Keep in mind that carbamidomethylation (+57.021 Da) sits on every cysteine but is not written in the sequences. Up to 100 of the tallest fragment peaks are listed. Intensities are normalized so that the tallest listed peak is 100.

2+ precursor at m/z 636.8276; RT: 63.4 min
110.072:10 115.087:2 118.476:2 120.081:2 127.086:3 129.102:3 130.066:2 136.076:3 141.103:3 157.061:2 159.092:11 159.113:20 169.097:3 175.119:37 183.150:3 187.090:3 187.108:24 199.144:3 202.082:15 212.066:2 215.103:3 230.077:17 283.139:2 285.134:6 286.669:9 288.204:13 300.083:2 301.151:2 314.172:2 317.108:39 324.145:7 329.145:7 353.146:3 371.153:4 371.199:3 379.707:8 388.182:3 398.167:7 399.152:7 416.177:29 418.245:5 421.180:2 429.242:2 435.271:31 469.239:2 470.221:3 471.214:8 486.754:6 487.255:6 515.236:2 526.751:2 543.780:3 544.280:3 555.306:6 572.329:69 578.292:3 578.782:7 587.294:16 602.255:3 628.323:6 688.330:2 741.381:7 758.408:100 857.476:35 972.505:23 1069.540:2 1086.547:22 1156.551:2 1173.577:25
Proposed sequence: VSNDVWHFLR
Probability: 99%
Alternative assignments: none found
Modifications: none; Calculated mass: 1271.6411 Da; Precursor error: -0.4 ppm; Share of listed intensity explained: 90%; Bond coverage: 9 of 9; Protein: phosphoenolpyruvate carboxykinase (GTP) (DPMN_174514, A0A9D4E6I1); Protein positions: 194-203; Neutral mass: 1271.641 Da; Order taken from the database: none
Identified fragments:
Imm-H: 110.072
Imm-F: 120.081
Imm-W: 159.092
a(2): 159.113
b(2)-H2O: 169.097
y(1): 175.119
b(2): 187.108
int. SN: 202.082
int. DV: 215.103
int. ND: 230.077
b(3)-H2O: 283.139
int. HF: 285.134
y(2): 288.204
b(3): 301.151
int. SND: 317.108
int. WH: 324.145
int. NDV: 329.145
y(5)-NH3^2: 371.199
y(5)^2: 379.707
a(4): 388.182
b(4)-H2O: 398.167
b(4)-NH3: 399.152
b(4): 416.177
y(3)-NH3: 418.245
y(6)^2: 429.242
y(3): 435.271
int. WHF: 471.214
y(7)^2: 486.754
y(7)^2 M+1: 487.255
y(8)^2: 543.780
y(8)^2 M+1: 544.280
y(4)-NH3: 555.306
y(4): 572.329
y(9)-H2O^2: 578.292
y(9)-NH3^2: 578.782
y(9)^2: 587.294
y(5)-NH3: 741.381
y(5): 758.408
y(6): 857.476
y(7): 972.505
y(8): 1086.547
y(9)-NH3: 1156.551
y(9): 1173.577

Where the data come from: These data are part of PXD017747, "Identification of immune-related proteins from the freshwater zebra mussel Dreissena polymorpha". Sample: Dreissena polymorpha. Protein cleavage by trypsin. The experiment used Q Exactive HF as its mass spectrometer.